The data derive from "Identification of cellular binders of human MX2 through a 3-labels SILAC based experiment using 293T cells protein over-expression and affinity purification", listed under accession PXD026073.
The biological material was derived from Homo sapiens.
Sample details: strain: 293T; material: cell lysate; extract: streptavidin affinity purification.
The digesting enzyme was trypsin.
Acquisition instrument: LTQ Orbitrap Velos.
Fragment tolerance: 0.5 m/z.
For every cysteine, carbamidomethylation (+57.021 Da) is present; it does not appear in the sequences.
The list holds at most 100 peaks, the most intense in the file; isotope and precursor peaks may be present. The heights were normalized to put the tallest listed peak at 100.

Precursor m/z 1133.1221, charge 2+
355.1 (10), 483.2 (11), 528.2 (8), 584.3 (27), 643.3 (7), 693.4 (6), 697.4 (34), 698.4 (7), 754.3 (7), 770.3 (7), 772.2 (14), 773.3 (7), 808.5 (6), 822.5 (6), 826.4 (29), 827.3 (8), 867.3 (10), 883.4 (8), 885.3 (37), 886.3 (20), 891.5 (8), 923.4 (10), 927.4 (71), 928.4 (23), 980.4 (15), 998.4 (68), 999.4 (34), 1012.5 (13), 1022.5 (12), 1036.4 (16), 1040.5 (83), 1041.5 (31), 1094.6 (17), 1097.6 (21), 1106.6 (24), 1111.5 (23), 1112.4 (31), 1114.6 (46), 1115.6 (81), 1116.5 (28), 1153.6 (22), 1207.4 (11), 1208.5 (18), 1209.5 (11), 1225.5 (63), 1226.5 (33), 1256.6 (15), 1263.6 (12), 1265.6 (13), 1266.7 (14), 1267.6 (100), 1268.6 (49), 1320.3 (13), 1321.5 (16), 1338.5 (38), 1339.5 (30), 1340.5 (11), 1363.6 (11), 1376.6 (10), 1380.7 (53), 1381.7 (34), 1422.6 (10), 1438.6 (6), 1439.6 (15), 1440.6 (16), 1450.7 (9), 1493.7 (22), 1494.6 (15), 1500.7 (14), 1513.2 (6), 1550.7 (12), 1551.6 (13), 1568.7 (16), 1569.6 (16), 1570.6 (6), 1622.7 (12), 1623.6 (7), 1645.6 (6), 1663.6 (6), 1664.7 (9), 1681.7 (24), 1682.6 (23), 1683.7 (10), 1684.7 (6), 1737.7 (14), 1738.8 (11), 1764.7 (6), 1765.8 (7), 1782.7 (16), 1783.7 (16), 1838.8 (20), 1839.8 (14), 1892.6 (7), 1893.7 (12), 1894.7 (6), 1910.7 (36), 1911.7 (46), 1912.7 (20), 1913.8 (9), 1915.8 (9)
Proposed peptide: DPTLTDELLNILTELTQLSK(+8) - 99%
Modifications: a heavy SILAC label on K20
Matched intensity: 70%
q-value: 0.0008
Protein match: Acetyl-CoA carboxylase 1 (ACACA, Q13085)
Organism: Homo sapiens
Precursor neutral mass: 2264.230 Da
What each peak is: 355.1 -> y3, 483.2 -> y4, 528.2 -> b5, 584.3 -> y5, 643.3 -> b6, 697.4 -> y6, 698.4 -> y6 isotope, 754.3 -> b7-H2O, 772.2 -> b7, 773.3 -> b7 isotope, 808.5 -> y7-H2O, 826.4 -> y7, 827.3 -> y7 isotope, 867.3 -> b8-H2O, 885.3 -> b8, 886.3 -> b8 isotope, 927.4 -> y8, 928.4 -> y8 isotope, 980.4 -> b9-H2O, 998.4 -> b9, 999.4 -> b9 isotope, 1022.5 -> y9-H2O, 1040.5 -> y9, 1041.5 -> y9 isotope, 1112.4 -> b10, 1153.6 -> y10, 1207.4 -> b11-H2O, 1208.5 -> b11-NH3, 1209.5 -> b11-NH3 isotope, 1225.5 -> b11, 1226.5 -> b11 isotope, 1267.6 -> y11, 1268.6 -> y11 isotope, 1321.5 -> b12-NH3, 1338.5 -> b12, 1339.5 -> b12 isotope, 1363.6 -> y12-NH3, 1380.7 -> y12, 1381.7 -> y12 isotope, 1422.6 -> b13-NH3, 1439.6 -> b13, 1440.6 -> b13 isotope, 1493.7 -> y13, 1494.6 -> y13 isotope, 1550.7 -> b14-H2O, 1551.6 -> b14-NH3, 1568.7 -> b14, 1569.6 -> b14 isotope, 1622.7 -> y14, 1623.6 -> y14 isotope, 1663.6 -> b15-H2O, 1664.7 -> b15-NH3, 1681.7 -> b15, 1682.6 -> b15 isotope, 1737.7 -> y15, 1738.8 -> y15 isotope, 1764.7 -> b16-H2O, 1765.8 -> b16-NH3, 1782.7 -> b16, 1783.7 -> b16 isotope, 1838.8 -> y16, 1839.8 -> y16 isotope